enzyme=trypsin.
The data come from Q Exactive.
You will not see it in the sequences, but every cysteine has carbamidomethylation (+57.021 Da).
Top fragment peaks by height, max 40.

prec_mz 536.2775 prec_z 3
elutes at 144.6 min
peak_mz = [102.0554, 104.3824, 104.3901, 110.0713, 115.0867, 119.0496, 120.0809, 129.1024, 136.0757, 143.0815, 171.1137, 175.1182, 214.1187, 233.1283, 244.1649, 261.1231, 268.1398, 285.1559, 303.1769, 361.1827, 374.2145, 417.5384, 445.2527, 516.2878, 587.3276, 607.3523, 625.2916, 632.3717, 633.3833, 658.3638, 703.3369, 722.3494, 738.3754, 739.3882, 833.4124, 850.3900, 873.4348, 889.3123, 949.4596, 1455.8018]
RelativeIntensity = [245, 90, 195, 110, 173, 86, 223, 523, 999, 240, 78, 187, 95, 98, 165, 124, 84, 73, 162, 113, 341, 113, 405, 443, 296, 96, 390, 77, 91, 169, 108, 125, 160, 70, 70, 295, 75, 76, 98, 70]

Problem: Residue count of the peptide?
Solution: Residues: 17.

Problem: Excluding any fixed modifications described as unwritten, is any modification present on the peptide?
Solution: No, none to report.

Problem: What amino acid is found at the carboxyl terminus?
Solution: A = alanine.

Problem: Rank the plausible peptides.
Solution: KTADFASEVAAAAAGRA 99%

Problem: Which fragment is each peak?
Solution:
- 303.1769: y3
- 374.2145: y4
- 445.2527: y5
- 516.2878: y6
- 587.3276: y7
- 658.3638: y8
- 361.1827: b7^2+
- 850.3900: b8
- 949.4596: b9
- 703.3369: b7-H2O
- 214.1187: int. AAA
- 285.1559: int. AAAA
- 102.0554: immonium E
- 120.0809: immonium F